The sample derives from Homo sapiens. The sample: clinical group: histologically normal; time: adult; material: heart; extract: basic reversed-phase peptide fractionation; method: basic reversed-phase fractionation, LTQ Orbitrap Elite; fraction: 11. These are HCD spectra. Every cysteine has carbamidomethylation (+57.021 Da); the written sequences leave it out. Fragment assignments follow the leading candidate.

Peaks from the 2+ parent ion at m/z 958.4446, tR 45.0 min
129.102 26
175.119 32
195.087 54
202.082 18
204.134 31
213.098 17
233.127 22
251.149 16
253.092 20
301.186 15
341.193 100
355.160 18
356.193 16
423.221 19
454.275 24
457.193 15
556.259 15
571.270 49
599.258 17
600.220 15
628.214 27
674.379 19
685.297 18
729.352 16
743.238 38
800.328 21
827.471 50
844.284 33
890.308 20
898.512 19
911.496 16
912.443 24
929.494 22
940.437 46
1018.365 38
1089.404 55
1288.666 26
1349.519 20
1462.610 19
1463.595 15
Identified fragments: 204.134 is y2; 341.193 is y3; 454.275 is y4; 827.471 is y7; 898.512 is y8; 1288.666 is y11; 202.082 is b2; 628.214 is b5; 743.238 is b6; 890.308 is b7; 1018.365 is b8; 1089.404 is b9; 1349.519 is b11; 1462.610 is b12; 129.102 is y1-H2O; 600.220 is a5; 195.087 is internal HG; 251.149 is internal LH; 253.092 is internal HD
Peptide call: SNCQ[Deamidated]HDFQAPYLLHGK (95%); SN[Deamidated]CQHDFQAPYLLHGK (5%)
Chemical formula: C84H122N24O26S
Calculated monoisotopic mass: 1914.8683 Da
Error: +3.3 ppm
Matched intensity: 57%
Cleavages seen: 10 of 15
Precursor neutral mass: 1914.875 Da